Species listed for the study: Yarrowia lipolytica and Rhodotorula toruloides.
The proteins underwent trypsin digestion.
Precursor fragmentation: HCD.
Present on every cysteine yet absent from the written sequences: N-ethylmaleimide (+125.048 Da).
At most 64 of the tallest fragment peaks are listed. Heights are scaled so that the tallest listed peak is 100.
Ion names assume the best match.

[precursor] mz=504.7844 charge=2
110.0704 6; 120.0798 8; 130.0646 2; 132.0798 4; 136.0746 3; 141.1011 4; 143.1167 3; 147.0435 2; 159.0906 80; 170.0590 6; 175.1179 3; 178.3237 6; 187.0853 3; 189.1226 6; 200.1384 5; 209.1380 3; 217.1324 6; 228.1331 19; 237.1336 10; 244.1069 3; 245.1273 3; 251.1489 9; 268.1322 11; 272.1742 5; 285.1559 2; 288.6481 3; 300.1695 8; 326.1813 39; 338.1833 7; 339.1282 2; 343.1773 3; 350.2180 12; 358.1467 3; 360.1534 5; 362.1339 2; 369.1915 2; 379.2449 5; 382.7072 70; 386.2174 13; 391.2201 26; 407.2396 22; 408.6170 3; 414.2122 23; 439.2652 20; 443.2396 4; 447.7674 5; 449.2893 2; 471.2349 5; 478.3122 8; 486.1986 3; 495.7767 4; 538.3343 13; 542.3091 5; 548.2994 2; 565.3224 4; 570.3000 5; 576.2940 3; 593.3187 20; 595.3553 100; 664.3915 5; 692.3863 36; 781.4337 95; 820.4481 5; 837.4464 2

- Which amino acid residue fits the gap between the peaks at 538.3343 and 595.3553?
  The difference is 57.0210, which corresponds to glycine (G), residue mass 57.0215.

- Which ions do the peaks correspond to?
  189.12 (y2) | 326.18 (y3) | 439.27 (y4) | 538.33 (y5) | 595.36 (y6) | 781.43 (y7) | 391.22 (y7^2) | 447.77 (y8^2) | 228.13 (b3) | 414.21 (b4) | 471.23 (b5) | 570.30 (b6) | 820.45 (b8) | 200.14 (a3) | 386.22 (a4) | 443.24 (a5) | 542.31 (a6) | 495.78 (parent-H2O^2) | 209.14 (int. HV-CO) | 237.13 (int. HV) | 244.11 (int. WG) | 251.15 (int. IH) | 272.17 (int. IW-CO) | 300.17 (int. IW) | 343.18 (int. WGV) | 350.22 (int. VIH) | 407.24 (int. GVIH) | 449.29 (int. VIHV) | 110.07 (imm. H) | 159.09 (imm. W)

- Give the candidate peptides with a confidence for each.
  GGIWGVIHVA
Confidence: 0.99
Also possible: -

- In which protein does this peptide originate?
  MICOS complex subunit MIC60 (Rt10032_c29g6867, A0A511KR48, Rhodotorula toruloides), residues 370 to 379; it is shared, with other genes numbering 3.

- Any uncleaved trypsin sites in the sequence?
  None were missed.